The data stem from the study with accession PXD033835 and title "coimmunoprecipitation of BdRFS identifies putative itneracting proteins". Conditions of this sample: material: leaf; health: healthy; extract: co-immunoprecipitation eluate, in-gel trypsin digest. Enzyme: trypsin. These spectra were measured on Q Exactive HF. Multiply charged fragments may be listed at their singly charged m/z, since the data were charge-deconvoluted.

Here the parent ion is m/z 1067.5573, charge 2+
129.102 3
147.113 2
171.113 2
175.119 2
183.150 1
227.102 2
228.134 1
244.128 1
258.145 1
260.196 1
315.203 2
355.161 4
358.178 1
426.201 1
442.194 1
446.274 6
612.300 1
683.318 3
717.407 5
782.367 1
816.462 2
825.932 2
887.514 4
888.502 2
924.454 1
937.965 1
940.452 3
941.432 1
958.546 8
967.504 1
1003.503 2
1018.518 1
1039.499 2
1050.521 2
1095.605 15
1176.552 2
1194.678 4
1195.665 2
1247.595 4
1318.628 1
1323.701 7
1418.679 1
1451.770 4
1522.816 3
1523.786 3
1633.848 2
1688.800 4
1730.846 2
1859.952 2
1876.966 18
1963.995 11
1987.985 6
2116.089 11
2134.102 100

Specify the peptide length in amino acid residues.
Residue count: 19.

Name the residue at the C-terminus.
K = lysine.

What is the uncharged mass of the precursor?
2133.100 Da, calculated as (m/z − 1.00728) × 2.

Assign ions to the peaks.
y(1) = 147.113; y(2) = 260.196; y(3) = 446.274; y(5) = 717.407; y(6) = 816.462; y(7) = 887.514; y(8) = 958.546; y(9) = 1095.605; y(10) = 1194.678; y(11) = 1323.701; y(12) = 1451.770; y(13) = 1522.816; y(14)^2+ = 825.932; y(16) = 1876.966; y(17) = 1963.995; b(2) = 171.113; b(3) = 258.145; b(6) = 612.300; b(9) = 940.452; b(10) = 1039.499; b(11) = 1176.552; b(12) = 1247.595; b(13) = 1318.628; b(17)^2+ = 937.965; b(18) = 1987.985; y(1)-18 = 129.102; y(14)-17 = 1633.848; y(16)-17 = 1859.952; precursor = 2134.102; PE internal = 227.102; PEQ internal = 355.161; PEQA internal = 426.201; SPEQ internal = 442.194

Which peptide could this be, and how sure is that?
#1 VASPEQAQEVHAAVRDWLK (very high)

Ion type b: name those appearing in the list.
b2, b3, b6, b9, b10, b11, b12, b13, b17 and b18.

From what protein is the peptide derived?
Triosephosphate isomerase (LOC100829343, I1IS83), residues 222 to 240.